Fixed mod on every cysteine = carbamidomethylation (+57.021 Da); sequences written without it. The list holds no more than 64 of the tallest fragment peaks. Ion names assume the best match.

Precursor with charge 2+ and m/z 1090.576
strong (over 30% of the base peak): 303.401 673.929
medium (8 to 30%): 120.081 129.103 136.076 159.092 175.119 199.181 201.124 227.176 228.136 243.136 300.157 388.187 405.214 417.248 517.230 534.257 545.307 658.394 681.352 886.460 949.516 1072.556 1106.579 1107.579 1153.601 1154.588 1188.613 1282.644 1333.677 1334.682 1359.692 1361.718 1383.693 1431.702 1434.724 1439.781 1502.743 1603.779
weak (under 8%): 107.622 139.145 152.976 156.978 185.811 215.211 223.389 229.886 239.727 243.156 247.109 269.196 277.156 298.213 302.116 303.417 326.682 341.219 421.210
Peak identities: 1359.692: b13; 1383.693: y11; 1153.601: y9; 120.081: F immonium; 175.119: y1; 417.248: y3; 199.181: a2; 227.176: b2; 658.394: y5; 534.257: int YIQE; 545.307: y4; 405.214: int QYI; 1282.644: y10; 949.516: y7; 136.076: Y immonium; 298.213: b3
Assignment: IIASNGQLTEGFQYIQELR
Reliability: confident
Mods: none
Theoretical neutral mass: 2179.1273 Da
Explained intensity: 30%
Order not shown by the fragments: S4-L8, G11-F12, E17-L18

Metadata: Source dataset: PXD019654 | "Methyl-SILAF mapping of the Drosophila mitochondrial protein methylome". The sample is from Drosophila melanogaster. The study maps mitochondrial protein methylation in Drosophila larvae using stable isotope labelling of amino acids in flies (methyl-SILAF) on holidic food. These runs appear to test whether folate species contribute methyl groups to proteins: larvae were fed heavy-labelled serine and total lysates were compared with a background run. The protease here was trypsin. The fragments were produced by HCD.